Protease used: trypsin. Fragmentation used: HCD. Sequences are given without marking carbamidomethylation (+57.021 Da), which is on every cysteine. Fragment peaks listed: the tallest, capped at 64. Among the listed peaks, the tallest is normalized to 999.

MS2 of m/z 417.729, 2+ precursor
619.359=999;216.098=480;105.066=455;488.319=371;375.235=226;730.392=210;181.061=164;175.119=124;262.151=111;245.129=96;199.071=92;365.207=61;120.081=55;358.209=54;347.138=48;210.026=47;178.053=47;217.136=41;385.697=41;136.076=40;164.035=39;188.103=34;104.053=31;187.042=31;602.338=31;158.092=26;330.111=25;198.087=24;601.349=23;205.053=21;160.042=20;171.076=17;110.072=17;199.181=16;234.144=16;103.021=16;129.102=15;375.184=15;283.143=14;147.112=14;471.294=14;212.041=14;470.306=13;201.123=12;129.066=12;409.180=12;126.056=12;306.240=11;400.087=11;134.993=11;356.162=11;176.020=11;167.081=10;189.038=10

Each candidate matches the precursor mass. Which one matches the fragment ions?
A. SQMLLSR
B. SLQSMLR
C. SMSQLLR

(A)
How many b and y ions match? 7 for A, 2 for B and 1 for C.

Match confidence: 99%
Ion assignments: immonium M 104.053, y1-NH3 158.092, y1 175.119, a2 188.103, b2-H2O 198.087, b2-NH3 199.071, internal LS 201.123, b2 216.098, internal ML-CO 217.136, internal ML 245.129, y2 262.151, b3-NH3 330.111, b3 347.138, y3-NH3 358.209, y6-H2O 2+ 365.207, y3 375.235, y4-H2O 470.306, y4-NH3 471.294, y4 488.319, y5-H2O 601.349, y5-NH3 602.338, y5 619.359, y6-NH3 730.392